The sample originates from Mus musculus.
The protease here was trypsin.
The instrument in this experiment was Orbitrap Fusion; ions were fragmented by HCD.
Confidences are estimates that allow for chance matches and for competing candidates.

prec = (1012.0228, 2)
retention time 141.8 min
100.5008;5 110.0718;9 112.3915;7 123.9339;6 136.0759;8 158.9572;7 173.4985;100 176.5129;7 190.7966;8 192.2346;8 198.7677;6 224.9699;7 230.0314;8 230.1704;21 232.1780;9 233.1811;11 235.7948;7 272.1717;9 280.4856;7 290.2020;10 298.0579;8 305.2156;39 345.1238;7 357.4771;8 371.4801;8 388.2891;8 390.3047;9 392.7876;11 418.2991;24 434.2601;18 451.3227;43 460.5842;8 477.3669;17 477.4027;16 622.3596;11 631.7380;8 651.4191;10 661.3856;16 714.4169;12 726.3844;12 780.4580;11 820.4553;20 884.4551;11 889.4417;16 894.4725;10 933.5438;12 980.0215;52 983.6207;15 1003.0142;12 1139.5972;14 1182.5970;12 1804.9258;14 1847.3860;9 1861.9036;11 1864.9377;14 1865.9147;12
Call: [+304.2071]-LGM[+15.9949]FDLHYC[+57.0215]DK[+304.2071] - 90%
Bond coverage: 6 of 10
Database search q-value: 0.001
Measured neutral mass: 2022.031 Da
Marked peaks:
110.0718,imm(H)
136.0759,imm(Y)
305.2156,intact tag
390.3047,a1
418.2991,b1
451.3227,y1
622.3596,b3
726.3844,y3
820.4553,b5-CH4SO
884.4551,b5
889.4417,y4
933.5438,b6-CH4SO
980.0215,p-CH4SO++
1003.0142,p-H2O++
1139.5972,y6